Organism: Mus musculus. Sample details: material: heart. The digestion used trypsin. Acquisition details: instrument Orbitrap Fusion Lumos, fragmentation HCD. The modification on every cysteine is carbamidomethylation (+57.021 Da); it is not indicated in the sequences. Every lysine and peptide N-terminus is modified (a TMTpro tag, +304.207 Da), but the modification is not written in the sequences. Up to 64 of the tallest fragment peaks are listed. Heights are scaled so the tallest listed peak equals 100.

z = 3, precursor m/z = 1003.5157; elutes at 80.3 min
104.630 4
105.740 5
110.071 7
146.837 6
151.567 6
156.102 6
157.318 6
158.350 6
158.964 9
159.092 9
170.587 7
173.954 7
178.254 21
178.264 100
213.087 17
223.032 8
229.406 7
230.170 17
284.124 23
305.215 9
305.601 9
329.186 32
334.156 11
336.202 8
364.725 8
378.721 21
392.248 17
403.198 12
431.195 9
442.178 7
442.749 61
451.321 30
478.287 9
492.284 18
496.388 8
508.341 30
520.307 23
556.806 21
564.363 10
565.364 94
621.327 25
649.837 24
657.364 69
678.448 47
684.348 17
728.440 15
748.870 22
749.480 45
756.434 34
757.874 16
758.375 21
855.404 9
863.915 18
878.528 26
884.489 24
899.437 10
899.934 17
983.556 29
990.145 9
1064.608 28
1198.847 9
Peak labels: 110.071 Imm-H | 159.092 Imm-W | 213.087 internal-PD | 284.124 internal-PDA | 305.215 whole tag | 329.186 b3++ | 334.156 internal-FW | 378.721 b4++ | 392.248 b1 | 431.195 internal-PDAF | 442.749 b5++ | 451.321 y1 | 492.284 b6++ | 508.341 y2 | 520.307 b2 | 556.806 b7++ | 565.364 y3 | 621.327 b8++ | 649.837 b9++ | 657.364 b3 | 678.448 y4 | 684.348 b10-H2O++ | 728.440 a4 | 748.870 b11-H2O++ | 749.480 y5 | 756.434 b4 | 757.874 b11++ | 758.375 b11++ 13C | 855.404 b13-NH3++ | 863.915 b13++ | 878.528 y6 | 884.489 b5 | 899.437 b14++ | 899.934 b14++ 13C | 983.556 b6 | 1064.608 y7
First choice: SQHVQVEEGSEPDAFWEALGGK, probability 99%
Modifications: only the fixed ones | Elemental formula: C121[13C]14H204N30[15N]4O43 | Calculated monoisotopic mass: 3007.5173 Da | Error: +2.7 ppm | Explained intensity: 76% | Bond coverage: 19 of 21 | Protein match: Gelsolin (Gsn, P13020) | Residues: 625-646 | Residues whose order the peaks leave open: S10-E11, P12-D13